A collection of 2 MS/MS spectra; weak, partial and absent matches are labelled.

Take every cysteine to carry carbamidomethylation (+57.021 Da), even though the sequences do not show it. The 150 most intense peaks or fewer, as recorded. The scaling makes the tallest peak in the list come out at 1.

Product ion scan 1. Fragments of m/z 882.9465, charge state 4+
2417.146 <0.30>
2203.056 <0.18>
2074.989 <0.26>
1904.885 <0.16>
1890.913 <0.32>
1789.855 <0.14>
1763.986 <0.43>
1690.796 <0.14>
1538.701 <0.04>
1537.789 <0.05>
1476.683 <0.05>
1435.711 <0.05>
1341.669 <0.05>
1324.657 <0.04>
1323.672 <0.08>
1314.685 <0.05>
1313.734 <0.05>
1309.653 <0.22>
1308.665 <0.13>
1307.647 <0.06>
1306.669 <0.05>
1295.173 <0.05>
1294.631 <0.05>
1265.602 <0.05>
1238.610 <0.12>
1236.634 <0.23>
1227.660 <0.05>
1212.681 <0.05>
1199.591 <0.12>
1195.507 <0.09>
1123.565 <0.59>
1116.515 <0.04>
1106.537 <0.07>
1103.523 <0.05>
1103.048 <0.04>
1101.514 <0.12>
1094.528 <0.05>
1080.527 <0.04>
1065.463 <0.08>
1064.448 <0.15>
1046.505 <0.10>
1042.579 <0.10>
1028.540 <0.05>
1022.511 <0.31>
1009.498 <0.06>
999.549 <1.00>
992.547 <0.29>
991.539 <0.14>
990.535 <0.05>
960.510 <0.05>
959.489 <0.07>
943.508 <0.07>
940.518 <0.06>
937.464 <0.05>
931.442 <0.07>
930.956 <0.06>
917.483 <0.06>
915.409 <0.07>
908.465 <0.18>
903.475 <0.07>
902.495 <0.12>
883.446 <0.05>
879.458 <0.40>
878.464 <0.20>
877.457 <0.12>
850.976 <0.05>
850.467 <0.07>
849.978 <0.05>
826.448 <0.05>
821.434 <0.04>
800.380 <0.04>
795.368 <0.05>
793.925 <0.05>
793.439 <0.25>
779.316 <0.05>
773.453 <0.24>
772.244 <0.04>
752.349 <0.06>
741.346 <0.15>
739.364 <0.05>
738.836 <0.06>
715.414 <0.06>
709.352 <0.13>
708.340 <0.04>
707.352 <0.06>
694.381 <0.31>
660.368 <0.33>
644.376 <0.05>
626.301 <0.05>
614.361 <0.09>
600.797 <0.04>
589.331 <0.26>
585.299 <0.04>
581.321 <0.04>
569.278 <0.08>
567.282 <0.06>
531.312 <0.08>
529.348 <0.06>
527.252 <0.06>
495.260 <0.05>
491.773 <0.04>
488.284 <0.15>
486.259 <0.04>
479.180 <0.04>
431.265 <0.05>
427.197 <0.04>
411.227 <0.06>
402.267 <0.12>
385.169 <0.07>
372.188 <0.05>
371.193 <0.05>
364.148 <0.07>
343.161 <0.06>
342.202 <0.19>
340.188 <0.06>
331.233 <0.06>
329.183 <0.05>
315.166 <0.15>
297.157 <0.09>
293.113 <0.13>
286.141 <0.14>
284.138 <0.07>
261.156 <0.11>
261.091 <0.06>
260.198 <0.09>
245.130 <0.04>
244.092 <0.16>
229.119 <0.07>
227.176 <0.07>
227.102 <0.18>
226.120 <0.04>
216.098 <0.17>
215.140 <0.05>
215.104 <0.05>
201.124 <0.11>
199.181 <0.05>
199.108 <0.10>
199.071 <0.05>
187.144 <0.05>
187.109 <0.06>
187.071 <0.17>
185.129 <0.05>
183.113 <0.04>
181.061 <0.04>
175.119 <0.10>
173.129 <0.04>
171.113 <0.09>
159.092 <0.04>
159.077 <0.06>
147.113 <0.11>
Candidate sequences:
* GEGVGIDVTLPTGEVTLPGISGDVDLPEIATGGLGGK + a calcium ion in place of two protons (+37.947 Da) (site open)	0.40
Observed mass: 3527.757 Da
Annotated peaks:
ion	m/z
y1	147.113
a2	159.077
b2	187.071
y2-NH3	187.109
a3	216.098
b3	244.092
y3	261.156
int. EGV	286.141
a4	315.166
int. TGGL	329.183
int. LPE	340.188
b4	343.161
int. PTGE	385.169
int. PEIA	411.227
y5	431.265
y6	488.284
b6-H2O	495.260
y7	589.331
y8	660.368
b8-H2O	709.352
y9	773.453
y10	902.495
y11	999.549
y13	1227.660
b14-H2O	1307.647
y20	1890.913
b23	2203.056
b25	2417.146

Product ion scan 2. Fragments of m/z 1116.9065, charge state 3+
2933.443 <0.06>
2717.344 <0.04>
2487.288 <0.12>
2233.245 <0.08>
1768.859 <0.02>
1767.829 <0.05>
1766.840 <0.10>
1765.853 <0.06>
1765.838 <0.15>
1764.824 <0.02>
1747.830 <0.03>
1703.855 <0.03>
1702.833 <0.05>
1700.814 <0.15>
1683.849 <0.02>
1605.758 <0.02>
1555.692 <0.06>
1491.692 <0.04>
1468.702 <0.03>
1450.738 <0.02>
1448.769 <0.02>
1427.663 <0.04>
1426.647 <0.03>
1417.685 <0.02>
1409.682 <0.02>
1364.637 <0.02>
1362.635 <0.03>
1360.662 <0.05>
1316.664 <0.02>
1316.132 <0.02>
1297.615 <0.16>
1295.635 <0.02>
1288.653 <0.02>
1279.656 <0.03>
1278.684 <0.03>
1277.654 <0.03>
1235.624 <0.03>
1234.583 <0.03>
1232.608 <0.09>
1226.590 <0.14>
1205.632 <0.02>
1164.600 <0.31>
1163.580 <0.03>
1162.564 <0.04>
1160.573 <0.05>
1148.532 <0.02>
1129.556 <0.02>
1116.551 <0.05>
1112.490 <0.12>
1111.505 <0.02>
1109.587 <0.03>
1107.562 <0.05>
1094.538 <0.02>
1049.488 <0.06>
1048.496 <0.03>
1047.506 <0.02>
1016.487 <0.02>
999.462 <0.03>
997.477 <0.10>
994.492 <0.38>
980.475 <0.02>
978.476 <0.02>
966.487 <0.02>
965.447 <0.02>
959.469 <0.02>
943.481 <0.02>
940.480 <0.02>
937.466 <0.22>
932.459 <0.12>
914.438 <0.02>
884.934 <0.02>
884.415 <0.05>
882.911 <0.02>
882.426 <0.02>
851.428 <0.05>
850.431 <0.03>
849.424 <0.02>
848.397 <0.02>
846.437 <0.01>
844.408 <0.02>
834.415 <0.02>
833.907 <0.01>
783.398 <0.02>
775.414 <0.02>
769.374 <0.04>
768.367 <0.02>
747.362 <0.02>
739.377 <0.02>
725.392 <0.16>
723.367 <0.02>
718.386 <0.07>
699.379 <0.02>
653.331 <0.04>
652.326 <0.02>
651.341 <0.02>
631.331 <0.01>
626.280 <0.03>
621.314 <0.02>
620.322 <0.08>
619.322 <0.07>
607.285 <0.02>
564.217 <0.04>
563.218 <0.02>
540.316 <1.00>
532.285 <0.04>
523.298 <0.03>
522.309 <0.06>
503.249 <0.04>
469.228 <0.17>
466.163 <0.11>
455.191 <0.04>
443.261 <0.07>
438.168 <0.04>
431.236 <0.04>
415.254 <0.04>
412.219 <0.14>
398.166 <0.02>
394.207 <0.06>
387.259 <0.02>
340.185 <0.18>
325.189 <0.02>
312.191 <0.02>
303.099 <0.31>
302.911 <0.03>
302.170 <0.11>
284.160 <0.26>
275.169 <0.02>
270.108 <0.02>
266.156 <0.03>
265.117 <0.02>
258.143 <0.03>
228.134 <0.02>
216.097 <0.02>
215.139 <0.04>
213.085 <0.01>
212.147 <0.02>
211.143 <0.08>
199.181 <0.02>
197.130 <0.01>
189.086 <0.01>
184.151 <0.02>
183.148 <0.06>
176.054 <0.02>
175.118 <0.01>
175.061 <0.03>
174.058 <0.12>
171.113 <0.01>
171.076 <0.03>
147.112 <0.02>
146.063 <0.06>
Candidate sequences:
* STLITDGSSPINLFNTAFGLLGLGPDGQPPAQK with a sodium ion in place of a proton (+21.982 Da) (unlocalised)	0.40
Observed mass: 3347.698 Da
Annotated peaks:
ion	m/z
y1	147.112
b2-H2O	171.076
b2	189.086
int. GLG	228.134
y2-NH3	258.143
int. GPD	270.108
y2	275.169
b3-H2O	284.160
b3	302.170
int. PIN	325.189
a4	387.259
int. QPPA	394.207
int. PDGQ	398.166
int. SPIN	412.219
b4	415.254
y4	443.261
y5	540.316
y6-NH3	651.341
int. PINLFN	699.379
y7	725.392
b9	884.415
y9	937.466
y10	994.492
b11	1094.538
y11	1107.562
y12	1164.600
b14-H2O	1450.738
b14	1468.702
b16	1683.849

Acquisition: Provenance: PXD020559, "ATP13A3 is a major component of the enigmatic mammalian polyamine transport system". The specimen is from Cricetulus griseus. The study asks why mutant Chinese hamster ovary cells (CHO-MG) take up less polyamine and resist the polyamine synthesis inhibitor MGBG. Label-free membrane proteomics compared four biological replicates each of wild-type CHO and CHO-MG cells, alongside genome sequencing and knockdown or complementation of ATP13A3. Digestion: trypsin. Instrument | Q Exactive HF. The peak lists were processed by MaxQuant, which moves fragments of known charge to their 1+ m/z.